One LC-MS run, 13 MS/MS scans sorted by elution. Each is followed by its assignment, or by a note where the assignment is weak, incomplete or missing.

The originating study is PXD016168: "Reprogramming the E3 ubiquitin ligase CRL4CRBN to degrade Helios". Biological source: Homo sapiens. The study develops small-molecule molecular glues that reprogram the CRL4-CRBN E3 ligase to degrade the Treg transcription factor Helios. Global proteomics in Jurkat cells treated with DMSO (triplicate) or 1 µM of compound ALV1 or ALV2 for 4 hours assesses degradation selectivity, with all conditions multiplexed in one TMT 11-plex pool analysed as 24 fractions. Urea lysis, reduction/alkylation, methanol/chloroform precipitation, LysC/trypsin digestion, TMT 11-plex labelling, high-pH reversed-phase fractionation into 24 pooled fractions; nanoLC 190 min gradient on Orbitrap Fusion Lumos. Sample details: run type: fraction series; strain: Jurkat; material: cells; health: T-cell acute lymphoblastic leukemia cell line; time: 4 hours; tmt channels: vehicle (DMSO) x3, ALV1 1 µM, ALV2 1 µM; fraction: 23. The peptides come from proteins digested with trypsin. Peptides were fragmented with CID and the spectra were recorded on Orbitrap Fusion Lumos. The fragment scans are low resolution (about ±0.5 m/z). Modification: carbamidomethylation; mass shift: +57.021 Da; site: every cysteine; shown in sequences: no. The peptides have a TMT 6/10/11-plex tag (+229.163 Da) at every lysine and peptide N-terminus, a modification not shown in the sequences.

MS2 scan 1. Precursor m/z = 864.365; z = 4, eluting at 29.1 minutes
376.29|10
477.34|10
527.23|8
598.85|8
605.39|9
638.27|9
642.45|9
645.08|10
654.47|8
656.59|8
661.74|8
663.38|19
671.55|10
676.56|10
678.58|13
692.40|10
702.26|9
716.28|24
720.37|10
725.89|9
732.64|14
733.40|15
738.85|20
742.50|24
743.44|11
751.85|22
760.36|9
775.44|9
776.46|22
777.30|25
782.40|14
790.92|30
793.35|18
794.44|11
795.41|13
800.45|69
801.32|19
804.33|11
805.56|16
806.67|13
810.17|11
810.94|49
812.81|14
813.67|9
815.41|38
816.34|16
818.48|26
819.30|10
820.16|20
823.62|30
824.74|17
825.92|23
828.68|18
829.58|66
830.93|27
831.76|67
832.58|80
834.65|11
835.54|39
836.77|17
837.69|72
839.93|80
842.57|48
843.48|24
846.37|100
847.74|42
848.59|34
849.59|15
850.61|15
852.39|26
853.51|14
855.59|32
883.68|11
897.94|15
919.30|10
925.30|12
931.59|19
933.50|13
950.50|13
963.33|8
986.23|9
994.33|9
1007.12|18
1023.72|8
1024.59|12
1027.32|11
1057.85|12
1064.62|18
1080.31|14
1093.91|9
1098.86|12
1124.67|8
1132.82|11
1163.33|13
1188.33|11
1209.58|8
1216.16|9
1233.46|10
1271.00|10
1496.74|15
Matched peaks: 376.29 = y1; 477.34 = y2; 663.38 = y4; 777.30 = y5; 820.16 = y13^2; 897.94 = y15^2; 1098.86 = b17^2; 1271.00 = b21^2; 760.36 = b4-18 or y5-17
Putative peptide: LDCCNDGCSDSM[Oxidation]VGHNEEASGHNGETK, 99%
Elemental formula: C128[13C]8H214N40[15N]2O55S4
Monoisotopic mass: 3453.4332 Da
Bond coverage: 8 of 26
Precursor neutral mass: 3453.431 Da

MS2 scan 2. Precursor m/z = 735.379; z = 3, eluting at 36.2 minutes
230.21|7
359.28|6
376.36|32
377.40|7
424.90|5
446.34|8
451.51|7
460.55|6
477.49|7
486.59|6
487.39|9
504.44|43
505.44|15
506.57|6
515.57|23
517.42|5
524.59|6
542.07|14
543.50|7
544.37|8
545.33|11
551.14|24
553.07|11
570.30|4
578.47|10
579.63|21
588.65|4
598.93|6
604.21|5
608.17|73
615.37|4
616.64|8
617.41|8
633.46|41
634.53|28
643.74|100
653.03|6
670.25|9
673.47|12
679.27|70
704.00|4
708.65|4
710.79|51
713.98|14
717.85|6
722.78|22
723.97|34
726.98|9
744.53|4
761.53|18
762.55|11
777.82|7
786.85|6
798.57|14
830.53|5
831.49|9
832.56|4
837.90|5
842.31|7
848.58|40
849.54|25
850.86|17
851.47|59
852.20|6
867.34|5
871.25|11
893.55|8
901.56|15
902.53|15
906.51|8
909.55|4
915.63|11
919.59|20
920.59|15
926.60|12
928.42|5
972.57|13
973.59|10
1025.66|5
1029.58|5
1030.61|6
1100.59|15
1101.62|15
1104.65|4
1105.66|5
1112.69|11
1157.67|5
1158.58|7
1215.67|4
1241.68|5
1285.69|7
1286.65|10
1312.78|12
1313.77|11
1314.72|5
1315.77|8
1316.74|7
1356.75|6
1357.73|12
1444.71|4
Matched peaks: 376.36 = y1; 504.44 = y2; 633.46 = y3; 761.53 = y4; 848.58 = y5; 424.90 = y5^2; 919.59 = y6; 1104.65 = y9; 553.07 = y9^2; 543.50 = b3; 901.56 = b7; 972.57 = b8; 1029.58 = b9; 515.57 = b9^2; 1100.59 = b10; 551.14 = b10^2; 1157.67 = b11; 608.17 = b12^2; 1285.69 = b13; 643.74 = b13^2; 1356.75 = b14; 679.27 = b14^2; 722.78 = b15^2; 850.86 = b17^2; 487.39 = y2-17; 615.37 = y3-18; 830.53 = y5-18; 1030.61 = y8-17; 1215.67 = y11-17; 542.07 = b10-18^2; 598.93 = b12-18^2; 579.63 = b11^2 or y10-18^2; 831.49 = y16^2 or y5-17; 377.40 = y1 13C; 505.44 = y2 13C; 762.55 = y4 13C; 849.54 = y5 13C; 920.59 = y6 13C
Putative peptide: LAEGDGEAGAGGAASQEQK, 99%
Elemental formula: C85[13C]8H152N24[15N]2O35
Monoisotopic mass: 2203.1122 Da
Bond coverage: 13 of 18
Precursor neutral mass: 2203.115 Da

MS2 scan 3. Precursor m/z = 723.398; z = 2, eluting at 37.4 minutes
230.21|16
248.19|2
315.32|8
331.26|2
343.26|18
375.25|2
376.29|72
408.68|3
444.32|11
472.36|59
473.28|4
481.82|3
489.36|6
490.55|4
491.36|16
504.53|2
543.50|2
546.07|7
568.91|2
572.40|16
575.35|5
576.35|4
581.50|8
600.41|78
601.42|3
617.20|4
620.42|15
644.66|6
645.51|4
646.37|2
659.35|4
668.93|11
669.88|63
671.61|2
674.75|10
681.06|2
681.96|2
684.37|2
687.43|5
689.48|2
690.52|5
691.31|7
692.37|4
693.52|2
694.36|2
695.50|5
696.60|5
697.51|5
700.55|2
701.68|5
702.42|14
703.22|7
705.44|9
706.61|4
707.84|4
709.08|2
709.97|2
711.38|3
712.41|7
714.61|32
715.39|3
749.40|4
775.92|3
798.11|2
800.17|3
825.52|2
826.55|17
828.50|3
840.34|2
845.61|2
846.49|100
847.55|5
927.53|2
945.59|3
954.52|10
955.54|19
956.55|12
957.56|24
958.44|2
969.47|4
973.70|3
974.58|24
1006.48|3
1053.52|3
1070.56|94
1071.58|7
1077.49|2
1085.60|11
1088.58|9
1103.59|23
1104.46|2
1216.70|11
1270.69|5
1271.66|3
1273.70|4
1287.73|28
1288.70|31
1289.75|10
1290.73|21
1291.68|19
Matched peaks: 376.29 = y1; 491.36 = y2; 620.42 = y3; 749.40 = y4; 846.49 = y5; 974.58 = y6; 1103.59 = y7; 343.26 = b1; 472.36 = b2; 600.41 = b3; 826.55 = b5; 955.54 = b6; 1070.56 = b7; 828.50 = y5-18; 957.56 = y6-17; 1085.60 = y7-18; 1053.52 = b7-17; 315.32 = a1; 444.32 = a2; 572.40 = a3; 927.53 = a6; 714.61 = precursor-18^2; 601.42 = b3 13C; 847.55 = y5 13C; 958.44 = y6-17 13C; 1071.58 = b7 13C; 1104.46 = y7 13C
Putative peptide: LEQPEEDK, 99%
Elemental formula: C57[13C]8H106N12[15N]2O22
Monoisotopic mass: 1444.7815 Da
Bond coverage: 7 of 7
Precursor neutral mass: 1444.781 Da

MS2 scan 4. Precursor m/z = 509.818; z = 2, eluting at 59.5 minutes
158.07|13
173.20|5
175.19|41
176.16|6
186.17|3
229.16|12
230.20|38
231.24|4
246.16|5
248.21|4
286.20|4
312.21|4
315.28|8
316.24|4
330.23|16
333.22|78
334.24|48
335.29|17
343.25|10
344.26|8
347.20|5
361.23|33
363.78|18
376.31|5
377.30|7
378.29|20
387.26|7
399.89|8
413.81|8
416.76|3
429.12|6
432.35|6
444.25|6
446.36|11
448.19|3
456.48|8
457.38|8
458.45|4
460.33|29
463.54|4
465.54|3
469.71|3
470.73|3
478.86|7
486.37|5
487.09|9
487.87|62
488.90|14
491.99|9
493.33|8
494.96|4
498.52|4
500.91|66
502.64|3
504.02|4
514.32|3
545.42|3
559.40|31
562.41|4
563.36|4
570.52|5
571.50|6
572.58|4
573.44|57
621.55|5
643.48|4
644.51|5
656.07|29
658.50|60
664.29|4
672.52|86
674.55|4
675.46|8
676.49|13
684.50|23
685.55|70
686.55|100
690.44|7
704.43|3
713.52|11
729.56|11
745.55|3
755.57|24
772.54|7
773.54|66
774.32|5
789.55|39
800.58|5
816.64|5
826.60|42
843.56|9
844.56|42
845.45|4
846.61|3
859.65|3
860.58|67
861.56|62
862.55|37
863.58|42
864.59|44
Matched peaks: 175.19 = y1; 246.16 = y2; 347.20 = y3; 446.36 = y4; 559.40 = y5; 658.50 = y6; 361.23 = b1; 460.33 = b2; 573.44 = b3; 672.52 = b4; 773.54 = b5; 844.56 = b6; 158.07 = y1-17; 229.16 = y2-17; 755.57 = b5-18; 826.60 = b6-18; 333.22 = a1; 432.35 = a2; 545.42 = a3; 644.51 = a4; 745.55 = a5; 500.91 = precursor-18^2; 845.45 = b6 13C
Putative peptide: MVLVTAR, 99%
Elemental formula: C42[13C]4H84N11[15N]O11S
Monoisotopic mass: 1017.6208 Da
Bond coverage: 6 of 6
Precursor neutral mass: 1017.621 Da

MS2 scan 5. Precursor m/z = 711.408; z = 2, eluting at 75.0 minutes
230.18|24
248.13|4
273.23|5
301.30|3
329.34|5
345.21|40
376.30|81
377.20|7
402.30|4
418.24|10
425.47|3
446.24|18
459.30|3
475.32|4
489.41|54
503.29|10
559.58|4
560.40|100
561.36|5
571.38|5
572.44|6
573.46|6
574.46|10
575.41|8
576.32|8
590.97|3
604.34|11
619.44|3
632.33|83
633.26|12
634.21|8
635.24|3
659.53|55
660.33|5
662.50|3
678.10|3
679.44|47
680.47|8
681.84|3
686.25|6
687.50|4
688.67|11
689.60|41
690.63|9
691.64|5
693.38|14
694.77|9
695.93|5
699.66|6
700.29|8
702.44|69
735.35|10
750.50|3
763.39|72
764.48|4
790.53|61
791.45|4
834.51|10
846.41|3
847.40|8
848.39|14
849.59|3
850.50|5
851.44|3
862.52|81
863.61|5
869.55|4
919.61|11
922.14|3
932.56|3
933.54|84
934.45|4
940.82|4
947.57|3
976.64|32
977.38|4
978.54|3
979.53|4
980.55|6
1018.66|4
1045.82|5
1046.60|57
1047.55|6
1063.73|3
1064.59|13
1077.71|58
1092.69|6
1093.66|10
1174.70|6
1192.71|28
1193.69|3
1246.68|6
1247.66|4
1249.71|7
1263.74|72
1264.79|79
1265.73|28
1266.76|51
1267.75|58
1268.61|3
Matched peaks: 376.30 = y1; 489.41 = y2; 560.40 = y3; 659.53 = y4; 790.53 = y5; 919.61 = y6; 976.64 = y7; 1077.71 = y8; 345.21 = b1; 446.24 = b2; 503.29 = b3; 632.33 = b4; 763.39 = b5; 862.52 = b6; 933.54 = b7; 1046.60 = b8; 418.24 = a2; 475.32 = a3; 604.34 = a4; 834.51 = a6; 702.44 = precursor-18^2; 377.20 = y1 13C; 561.36 = y3 13C; 633.26 = b4 13C; 764.48 = b5 13C; 791.45 = y5 13C; 863.61 = b6 13C; 934.45 = b7 13C; 1047.55 = b8 13C
Putative peptide: DTGEMVALK, 99%
Elemental formula: C56[13C]8H110N12[15N]2O19S
Monoisotopic mass: 1420.8001 Da
Bond coverage: 8 of 8
Precursor neutral mass: 1420.801 Da

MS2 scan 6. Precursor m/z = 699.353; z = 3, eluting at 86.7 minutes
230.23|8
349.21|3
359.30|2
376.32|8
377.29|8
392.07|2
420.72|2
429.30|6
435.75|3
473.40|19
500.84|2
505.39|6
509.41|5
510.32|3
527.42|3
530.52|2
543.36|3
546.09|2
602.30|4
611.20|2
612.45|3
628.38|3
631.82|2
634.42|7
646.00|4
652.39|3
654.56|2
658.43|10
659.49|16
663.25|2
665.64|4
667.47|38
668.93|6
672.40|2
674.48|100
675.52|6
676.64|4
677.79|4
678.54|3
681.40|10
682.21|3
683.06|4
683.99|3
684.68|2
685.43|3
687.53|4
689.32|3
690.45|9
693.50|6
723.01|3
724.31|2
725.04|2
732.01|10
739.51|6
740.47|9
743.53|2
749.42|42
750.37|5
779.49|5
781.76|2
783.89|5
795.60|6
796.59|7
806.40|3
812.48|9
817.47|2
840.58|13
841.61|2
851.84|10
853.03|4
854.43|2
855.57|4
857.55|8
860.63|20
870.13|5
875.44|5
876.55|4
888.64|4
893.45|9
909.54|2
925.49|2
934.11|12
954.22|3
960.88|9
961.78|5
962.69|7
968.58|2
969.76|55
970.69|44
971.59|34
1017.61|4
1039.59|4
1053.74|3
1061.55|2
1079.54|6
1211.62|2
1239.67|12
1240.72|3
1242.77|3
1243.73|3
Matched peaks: 376.32 = y1; 473.40 = y2; 857.55 = y5; 1017.61 = y6; 509.41 = y6^2; 646.00 = y8^2; 674.48 = y9^2; 732.01 = y10^2; 860.63 = y12^2; 505.39 = b2; 634.42 = b3; 749.42 = b4; 806.40 = b5; 893.45 = b6; 1079.54 = b7; 1239.67 = b8; 812.48 = b11^2; 359.30 = y1-17; 612.45 = y3-17; 840.58 = y5-17; 875.44 = b6-18; 1061.55 = b7-18; 750.37 = b4 13C; 841.61 = y5-17 13C; 1240.72 = b8 13C
Putative peptide: FQEDGSWCPMRPK, 99%
Elemental formula: C87[13C]8H144N22[15N]2O25S2
Monoisotopic mass: 2095.0385 Da
Bond coverage: 10 of 12
Precursor neutral mass: 2095.037 Da

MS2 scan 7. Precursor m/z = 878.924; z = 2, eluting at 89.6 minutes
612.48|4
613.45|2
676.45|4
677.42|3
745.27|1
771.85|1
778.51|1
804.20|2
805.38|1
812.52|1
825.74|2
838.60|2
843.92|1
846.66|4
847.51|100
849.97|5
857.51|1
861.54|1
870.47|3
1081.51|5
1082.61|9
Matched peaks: 676.45 = y6; 1081.51 = b7
Putative peptide: FTCACPDGM[Oxidation]LLAR, 60%
Precursor neutral mass: 1755.833 Da

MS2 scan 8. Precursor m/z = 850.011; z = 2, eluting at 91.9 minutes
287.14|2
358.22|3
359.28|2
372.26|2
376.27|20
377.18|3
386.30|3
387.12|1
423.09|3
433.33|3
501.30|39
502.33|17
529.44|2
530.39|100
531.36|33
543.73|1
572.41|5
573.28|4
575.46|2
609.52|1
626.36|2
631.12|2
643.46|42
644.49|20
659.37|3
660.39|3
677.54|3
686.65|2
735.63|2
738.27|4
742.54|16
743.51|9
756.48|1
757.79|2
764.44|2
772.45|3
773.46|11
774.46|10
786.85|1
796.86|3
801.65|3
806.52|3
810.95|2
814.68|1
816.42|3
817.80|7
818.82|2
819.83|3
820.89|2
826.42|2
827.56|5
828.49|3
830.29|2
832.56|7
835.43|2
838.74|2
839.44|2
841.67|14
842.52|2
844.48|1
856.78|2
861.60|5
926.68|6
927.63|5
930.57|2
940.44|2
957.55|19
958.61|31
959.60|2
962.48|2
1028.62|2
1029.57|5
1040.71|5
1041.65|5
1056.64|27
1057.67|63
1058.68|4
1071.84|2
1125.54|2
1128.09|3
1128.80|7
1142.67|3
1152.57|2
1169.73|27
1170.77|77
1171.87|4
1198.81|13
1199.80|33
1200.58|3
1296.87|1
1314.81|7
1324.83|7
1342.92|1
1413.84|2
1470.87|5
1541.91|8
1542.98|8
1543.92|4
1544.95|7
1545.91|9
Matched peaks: 376.27 = y1; 433.33 = y2; 530.39 = y3; 643.46 = y4; 742.54 = y5; 926.68 = y7; 1040.71 = y8; 1198.81 = y10; 287.14 = b1; 386.30 = b2; 501.30 = b3; 572.41 = b4; 659.37 = b5; 773.46 = b6; 844.48 = b7; 957.55 = b8; 1056.64 = b9; 1169.73 = b10; 826.42 = b7-18; 827.56 = b7-17; 1028.62 = a9; 377.18 = y1 13C; 502.33 = b3 13C; 531.36 = y3 13C; 644.49 = y4 13C; 743.51 = y5 13C; 828.49 = b7-17 13C
Putative peptide: GVDASNALVLPGK, 99%
Elemental formula: C70[13C]8H133N17[15N]2O22
Monoisotopic mass: 1698.0082 Da
Bond coverage: 12 of 12
Precursor neutral mass: 1698.007 Da

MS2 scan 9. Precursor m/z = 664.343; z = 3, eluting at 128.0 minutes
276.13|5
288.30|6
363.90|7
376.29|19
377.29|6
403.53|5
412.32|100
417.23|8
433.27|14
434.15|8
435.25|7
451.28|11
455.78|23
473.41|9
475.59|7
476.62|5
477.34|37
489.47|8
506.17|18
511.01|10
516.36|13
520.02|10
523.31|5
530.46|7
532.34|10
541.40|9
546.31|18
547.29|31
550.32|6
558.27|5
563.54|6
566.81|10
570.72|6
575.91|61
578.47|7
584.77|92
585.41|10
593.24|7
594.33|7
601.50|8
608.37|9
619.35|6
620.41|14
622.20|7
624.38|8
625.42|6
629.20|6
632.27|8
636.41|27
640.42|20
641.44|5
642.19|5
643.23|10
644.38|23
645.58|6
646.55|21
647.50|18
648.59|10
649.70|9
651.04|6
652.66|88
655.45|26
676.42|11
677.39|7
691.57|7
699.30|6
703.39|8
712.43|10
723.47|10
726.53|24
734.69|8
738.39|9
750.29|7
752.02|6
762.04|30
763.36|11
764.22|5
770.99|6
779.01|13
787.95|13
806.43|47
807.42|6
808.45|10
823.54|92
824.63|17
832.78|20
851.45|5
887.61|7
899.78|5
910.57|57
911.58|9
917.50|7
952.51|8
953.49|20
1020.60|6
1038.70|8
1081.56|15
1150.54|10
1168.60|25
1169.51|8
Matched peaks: 288.30 = y2; 417.23 = y3; 516.36 = y4; 726.53 = y6; 823.54 = y7; 412.32 = y7^2; 910.57 = y8; 455.78 = y8^2; 1038.70 = y9; 520.02 = y9^2; 651.04 = y11^2; 806.43 = b5; 953.49 = b6; 477.34 = b6^2; 1081.56 = b7; 541.40 = b7^2; 1168.60 = b8; 584.77 = b8^2; 738.39 = b11^2; 787.95 = b12^2; 1020.60 = y9-18; 511.01 = y9-18^2; 532.34 = b7-18^2; 1150.54 = b8-18; 575.91 = b8-18^2; 624.38 = b9-18^2; 779.01 = b12-18^2; 807.42 = b5 13C; 824.63 = y7 13C; 911.58 = y8 13C; 1169.51 = b8 13C
Putative peptide: MSQDDFQSPPIVELR, 99%
Elemental formula: C84[13C]4H140N21[15N]O28S
Monoisotopic mass: 1990.0033 Da
Bond coverage: 9 of 14
Precursor neutral mass: 1990.007 Da

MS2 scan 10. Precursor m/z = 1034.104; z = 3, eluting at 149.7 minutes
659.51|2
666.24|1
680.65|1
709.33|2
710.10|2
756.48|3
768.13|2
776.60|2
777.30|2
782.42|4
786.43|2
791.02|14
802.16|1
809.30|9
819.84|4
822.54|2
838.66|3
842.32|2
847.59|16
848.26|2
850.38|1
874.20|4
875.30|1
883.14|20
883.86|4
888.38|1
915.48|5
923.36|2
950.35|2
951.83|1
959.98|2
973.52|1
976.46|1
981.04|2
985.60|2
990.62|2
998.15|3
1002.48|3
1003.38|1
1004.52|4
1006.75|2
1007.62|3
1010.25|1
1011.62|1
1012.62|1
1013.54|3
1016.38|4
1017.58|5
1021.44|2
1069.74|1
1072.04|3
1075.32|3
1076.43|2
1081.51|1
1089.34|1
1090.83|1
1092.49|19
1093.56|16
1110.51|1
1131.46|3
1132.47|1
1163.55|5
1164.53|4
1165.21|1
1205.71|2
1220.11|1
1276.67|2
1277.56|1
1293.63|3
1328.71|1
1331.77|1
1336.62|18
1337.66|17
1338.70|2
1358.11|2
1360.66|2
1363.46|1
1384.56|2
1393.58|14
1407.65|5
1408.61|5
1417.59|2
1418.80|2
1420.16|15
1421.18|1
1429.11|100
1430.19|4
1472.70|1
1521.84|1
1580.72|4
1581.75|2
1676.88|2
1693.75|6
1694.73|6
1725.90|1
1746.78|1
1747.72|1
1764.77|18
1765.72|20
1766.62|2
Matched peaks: 1336.62 = y12; 1407.65 = y13; 915.48 = b5; 1002.48 = b6; 1131.46 = b7; 1580.72 = b12; 791.02 = b12^2; 1693.75 = b13; 847.59 = b13^2; 1764.77 = b14; 883.14 = b14^2; 1092.49 = y10-18; 1003.38 = b6 13C; 1093.56 = y10-18 13C; 1132.47 = b7 13C; 1337.66 = y12 13C; 1408.61 = y13 13C; 1581.75 = b12 13C; 1694.73 = b13 13C; 1765.72 = b14 13C
Putative peptide: DM[Oxidation]YMESEGGDGYLAPENGYLM[Oxidation]EAAPE, 55% / DMYM[Oxidation]ESEGGDGYLAPENGYLM[Oxidation]EAAPE, 35%
The fragments leave the site open.
Precursor neutral mass: 3099.290 Da

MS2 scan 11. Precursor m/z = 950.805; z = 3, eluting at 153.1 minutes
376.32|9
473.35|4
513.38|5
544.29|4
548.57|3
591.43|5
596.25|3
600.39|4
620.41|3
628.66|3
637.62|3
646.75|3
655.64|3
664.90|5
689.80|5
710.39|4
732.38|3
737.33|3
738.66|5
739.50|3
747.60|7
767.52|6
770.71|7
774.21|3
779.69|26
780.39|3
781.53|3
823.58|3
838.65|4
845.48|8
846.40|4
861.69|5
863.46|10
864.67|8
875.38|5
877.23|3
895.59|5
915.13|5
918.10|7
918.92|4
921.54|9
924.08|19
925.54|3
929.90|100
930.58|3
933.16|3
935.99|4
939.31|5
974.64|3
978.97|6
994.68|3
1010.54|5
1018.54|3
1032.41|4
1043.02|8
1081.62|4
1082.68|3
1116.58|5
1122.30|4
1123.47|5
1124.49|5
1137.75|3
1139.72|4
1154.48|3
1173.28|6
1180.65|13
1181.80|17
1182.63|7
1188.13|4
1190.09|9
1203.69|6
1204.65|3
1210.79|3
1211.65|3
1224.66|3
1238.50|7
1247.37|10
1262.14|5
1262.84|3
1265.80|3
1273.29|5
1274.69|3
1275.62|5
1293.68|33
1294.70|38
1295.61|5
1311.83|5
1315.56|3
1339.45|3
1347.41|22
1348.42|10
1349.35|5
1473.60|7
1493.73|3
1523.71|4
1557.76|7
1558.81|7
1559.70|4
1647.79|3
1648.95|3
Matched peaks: 376.32 = y1; 513.38 = y2; 845.48 = y5; 974.64 = y6; 1203.69 = y8; 1274.69 = y9; 1557.76 = y12; 779.69 = y12^2; 1247.37 = y20^2; 544.29 = b2; 732.38 = b4; 863.46 = b5; 1123.47 = b7; 1180.65 = b8; 1293.68 = b9; 1647.79 = b13; 1275.62 = b9-18; 929.90 = b15-18^2; 1204.65 = y8 13C; 1648.95 = b13 13C
Putative peptide: QWTSMMEGLPSVATQEANM[Oxidation]HK, 99%
Elemental formula: C116[13C]8H198N30[15N]2O38S3
Monoisotopic mass: 2849.3916 Da
Bond coverage: 13 of 20
Precursor neutral mass: 2849.393 Da

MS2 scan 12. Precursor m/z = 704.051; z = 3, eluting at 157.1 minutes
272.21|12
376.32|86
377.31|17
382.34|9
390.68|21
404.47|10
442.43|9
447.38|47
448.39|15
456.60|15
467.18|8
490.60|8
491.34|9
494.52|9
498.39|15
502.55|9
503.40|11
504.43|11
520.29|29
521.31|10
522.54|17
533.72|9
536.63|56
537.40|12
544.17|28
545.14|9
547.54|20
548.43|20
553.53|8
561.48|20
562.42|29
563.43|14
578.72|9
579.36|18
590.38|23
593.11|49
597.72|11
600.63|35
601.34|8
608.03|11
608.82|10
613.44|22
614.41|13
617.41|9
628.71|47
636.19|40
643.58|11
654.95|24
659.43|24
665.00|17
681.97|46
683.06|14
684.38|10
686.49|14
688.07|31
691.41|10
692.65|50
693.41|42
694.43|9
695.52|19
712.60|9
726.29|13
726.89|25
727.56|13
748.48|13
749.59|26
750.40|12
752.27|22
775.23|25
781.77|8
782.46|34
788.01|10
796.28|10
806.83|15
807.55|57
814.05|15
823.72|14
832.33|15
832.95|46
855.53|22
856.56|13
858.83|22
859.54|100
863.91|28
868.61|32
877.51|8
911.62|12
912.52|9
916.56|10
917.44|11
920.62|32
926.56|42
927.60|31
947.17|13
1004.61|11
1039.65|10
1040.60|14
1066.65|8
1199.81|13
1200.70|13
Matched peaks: 272.21 = y2; 498.39 = y4; 613.44 = y5; 726.29 = y6; 855.53 = y7; 926.56 = y8; 1039.65 = y9; 520.29 = y9^2; 1199.81 = y10; 600.63 = y10^2; 442.43 = b2; 579.36 = b3; 536.63 = b7^2; 593.11 = b8^2; 628.71 = b9^2; 692.65 = b10^2; 749.59 = b11^2; 806.83 = b12^2; 856.56 = y7 13C; 927.60 = y8 13C
Putative peptide: VIHNSMCIAEIDLIPR, 99%
Elemental formula: C89[13C]4H157N24[15N]O26S2
Monoisotopic mass: 2109.1278 Da
Bond coverage: 10 of 15
Precursor neutral mass: 2109.131 Da

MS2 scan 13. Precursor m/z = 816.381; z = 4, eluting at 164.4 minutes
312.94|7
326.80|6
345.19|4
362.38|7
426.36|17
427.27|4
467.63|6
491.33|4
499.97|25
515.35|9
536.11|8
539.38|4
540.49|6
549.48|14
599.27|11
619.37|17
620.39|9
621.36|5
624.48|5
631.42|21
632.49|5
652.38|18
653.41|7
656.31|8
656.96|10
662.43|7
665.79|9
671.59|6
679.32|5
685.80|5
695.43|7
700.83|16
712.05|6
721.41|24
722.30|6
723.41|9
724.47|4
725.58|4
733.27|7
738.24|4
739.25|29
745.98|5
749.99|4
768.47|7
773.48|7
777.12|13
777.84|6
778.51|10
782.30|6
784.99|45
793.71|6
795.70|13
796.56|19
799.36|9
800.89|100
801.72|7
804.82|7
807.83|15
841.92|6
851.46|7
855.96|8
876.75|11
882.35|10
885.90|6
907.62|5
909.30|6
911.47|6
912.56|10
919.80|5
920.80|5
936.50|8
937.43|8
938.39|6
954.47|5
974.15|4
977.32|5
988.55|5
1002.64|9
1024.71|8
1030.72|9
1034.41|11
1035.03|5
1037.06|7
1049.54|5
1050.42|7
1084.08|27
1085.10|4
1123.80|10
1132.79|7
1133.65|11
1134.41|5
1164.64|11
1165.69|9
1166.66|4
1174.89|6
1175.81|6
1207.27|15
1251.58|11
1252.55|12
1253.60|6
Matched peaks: 619.37 = y5; 936.50 = y8; 1049.54 = y9; 1164.64 = y10; 1251.58 = y11; 1034.41 = y18^2; 345.19 = b1; 515.35 = b3; 652.38 = b4; 723.41 = b5; 851.46 = b6; 426.36 = b6^2; 499.97 = b7^2; 549.48 = b8^2; 882.35 = b22^3; 620.39 = y5 13C; 653.41 = b4 13C; 724.47 = b5 13C; 1165.69 = y10 13C
Putative peptide: DLGHAQM[Oxidation]VVDELFSSHSDLDSDSELDR, 99%
Elemental formula: C133[13C]4H213N36[15N]O53S
Monoisotopic mass: 3261.4935 Da
Bond coverage: 13 of 26
Precursor neutral mass: 3261.495 Da